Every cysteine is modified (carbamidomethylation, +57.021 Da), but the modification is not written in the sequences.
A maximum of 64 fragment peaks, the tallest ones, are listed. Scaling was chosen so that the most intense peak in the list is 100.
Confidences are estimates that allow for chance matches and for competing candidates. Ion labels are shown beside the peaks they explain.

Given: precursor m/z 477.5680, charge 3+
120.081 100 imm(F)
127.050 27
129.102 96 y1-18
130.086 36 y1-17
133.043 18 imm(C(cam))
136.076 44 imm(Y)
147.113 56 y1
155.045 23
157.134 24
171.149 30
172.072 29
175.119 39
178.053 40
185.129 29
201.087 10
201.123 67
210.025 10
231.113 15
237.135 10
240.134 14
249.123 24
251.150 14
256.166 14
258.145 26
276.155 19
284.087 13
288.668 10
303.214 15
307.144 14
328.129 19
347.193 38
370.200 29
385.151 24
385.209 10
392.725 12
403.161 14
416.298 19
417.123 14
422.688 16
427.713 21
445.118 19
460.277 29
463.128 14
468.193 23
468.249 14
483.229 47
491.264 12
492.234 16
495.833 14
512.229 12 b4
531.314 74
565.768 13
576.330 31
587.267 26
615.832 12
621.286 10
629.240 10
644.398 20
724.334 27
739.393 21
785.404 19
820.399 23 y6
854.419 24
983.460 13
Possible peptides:
#1 TCLHVPEHFYK, toss-up
Observed mass: 1429.682 Da

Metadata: Species: Homo sapiens. The sample: material: oocyte (single cell); time: metaphase II; treatment: in vitro maturation. Enzyme used for proteolysis: trypsin. MS2 spectra: HCD, acquired on Q Exactive HF.